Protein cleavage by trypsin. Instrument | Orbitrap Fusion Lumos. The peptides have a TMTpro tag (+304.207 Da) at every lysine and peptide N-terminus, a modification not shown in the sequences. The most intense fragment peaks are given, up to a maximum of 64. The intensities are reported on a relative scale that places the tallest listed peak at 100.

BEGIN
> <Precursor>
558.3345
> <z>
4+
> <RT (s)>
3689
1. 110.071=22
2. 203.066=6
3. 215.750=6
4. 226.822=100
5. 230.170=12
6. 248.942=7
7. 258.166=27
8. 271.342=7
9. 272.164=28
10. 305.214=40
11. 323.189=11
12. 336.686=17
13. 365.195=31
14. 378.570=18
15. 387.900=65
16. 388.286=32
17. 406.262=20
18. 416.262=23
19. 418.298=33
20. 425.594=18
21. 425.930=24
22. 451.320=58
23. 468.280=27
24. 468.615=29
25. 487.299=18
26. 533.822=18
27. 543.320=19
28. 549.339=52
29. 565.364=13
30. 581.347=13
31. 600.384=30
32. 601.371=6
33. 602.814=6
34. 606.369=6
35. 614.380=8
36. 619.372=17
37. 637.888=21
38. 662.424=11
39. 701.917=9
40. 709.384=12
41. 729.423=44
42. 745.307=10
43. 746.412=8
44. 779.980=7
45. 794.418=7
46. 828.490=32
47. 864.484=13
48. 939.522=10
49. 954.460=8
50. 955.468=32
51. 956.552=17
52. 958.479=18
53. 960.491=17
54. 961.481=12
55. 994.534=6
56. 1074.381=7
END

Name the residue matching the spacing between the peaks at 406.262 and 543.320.
gap=137.058; residue=histidine (H); residue mass=137.059

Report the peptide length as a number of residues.
Residue count: 14.

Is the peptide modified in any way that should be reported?
No, none to report.

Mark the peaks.
b5+++ 387.900, y6 729.423, whole tag 305.214, y7 828.490, b4++ 365.195, y5 600.384, b7+++ 13C 468.615, b2++ 272.164, b7+++ 468.280, b6+++ 13C 425.930, y3 416.262, imm. H 110.071, b6++ 637.888, b1 406.262, b2 543.320, y4 487.299, b6+++ 425.594, y8 956.552, b3++ 336.686, internal-EGK 619.372, b5++ 581.347, y8-NH3 939.522, b7++ 701.917, y11++ 779.980

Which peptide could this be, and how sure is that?
THEGKLQVELAQLR
Estimated probability: 0.99
Close rivals: none

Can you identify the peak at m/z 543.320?
Assignment for m/z 543.320: b2, i.e. the first 2 residues (TH), charge 1+.

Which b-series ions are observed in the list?
b1, b2, b3, b4, b5, b6 and b7.

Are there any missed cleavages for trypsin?
1 found, after K5.

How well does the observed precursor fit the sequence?
Expected m/z 558.3345; deviation -0.1 ppm.